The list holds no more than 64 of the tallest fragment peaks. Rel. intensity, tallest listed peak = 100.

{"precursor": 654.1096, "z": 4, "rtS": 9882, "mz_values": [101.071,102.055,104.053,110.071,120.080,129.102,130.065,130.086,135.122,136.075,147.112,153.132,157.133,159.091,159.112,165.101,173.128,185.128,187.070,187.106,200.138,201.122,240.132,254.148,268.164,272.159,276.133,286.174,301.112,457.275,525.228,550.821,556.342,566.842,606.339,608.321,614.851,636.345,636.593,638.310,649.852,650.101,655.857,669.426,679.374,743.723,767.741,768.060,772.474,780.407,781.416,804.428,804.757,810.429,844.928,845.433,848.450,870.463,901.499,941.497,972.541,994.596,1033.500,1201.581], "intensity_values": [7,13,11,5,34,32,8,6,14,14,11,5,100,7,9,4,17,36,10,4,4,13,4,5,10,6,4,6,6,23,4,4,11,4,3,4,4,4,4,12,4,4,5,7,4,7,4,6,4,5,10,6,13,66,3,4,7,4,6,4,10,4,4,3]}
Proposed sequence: ALSLARALEEAMEQKAELERLNK
Chance of being right: 90%
Mods: none; Backbone bonds with an ion: 12 of 22; Species: Homo sapiens
Annotation:
ion	m/z
y1	147.112
y7	901.499
y8	972.541
y9++	550.821
y10++	614.851
y11++	679.374
y13++	780.407
y14++	844.928
y19+++	743.723
y20+++	781.416
y21+++	810.429
y22++++	636.345
b2	185.128
b3	272.159
y1-H2O	129.102
y1-NH3	130.086
y10-NH3++	606.339
b3-H2O	254.148
a2	157.133
precursor-NH3++++	649.852
int LS-CO	173.128
int KA	200.138
int LS	201.122
imm Q	101.071
imm E	102.055
imm M	104.053
y22++++ 13C	636.593
precursor-NH3++++ 13C	650.101
y14++ 13C	845.433

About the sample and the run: Species sampled: Homo sapiens. Peptides were produced with trypsin as the protease. The peptide ions were fragmented by HCD.